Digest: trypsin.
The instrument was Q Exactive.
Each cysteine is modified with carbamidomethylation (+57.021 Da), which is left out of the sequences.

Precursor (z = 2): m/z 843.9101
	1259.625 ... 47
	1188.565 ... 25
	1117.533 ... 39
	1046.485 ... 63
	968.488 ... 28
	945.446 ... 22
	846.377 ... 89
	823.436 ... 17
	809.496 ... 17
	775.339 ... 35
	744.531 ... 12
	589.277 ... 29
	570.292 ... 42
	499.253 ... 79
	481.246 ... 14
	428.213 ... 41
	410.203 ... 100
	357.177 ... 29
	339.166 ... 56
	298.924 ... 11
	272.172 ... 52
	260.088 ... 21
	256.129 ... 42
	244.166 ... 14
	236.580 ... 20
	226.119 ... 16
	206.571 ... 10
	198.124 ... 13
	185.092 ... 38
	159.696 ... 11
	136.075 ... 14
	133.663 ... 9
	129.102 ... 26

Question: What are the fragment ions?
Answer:
410.20	b5-H2O
846.38	y8
499.25	b6
1046.49	y10
339.17	b4-H2O
272.17	y2
570.29	b7
256.13	b3
428.21	b5
1117.53	y11
185.09	b2
775.34	y7
357.18	b4
589.28	y5
1188.57	y12
945.45	y9
823.44	b10-H2O
481.25	b6-H2O

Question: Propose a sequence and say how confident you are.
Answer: [Acetyl]-AAATAAAATVAGEGMEPR (0.99)

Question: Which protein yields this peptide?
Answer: Chloride channel protein 2 (Clcn2, P35525), residues 2 to 19.

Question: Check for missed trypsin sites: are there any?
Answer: No site was missed.

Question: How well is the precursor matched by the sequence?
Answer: Compared with the calculated m/z (843.9094), the error amounts to +0.8 ppm.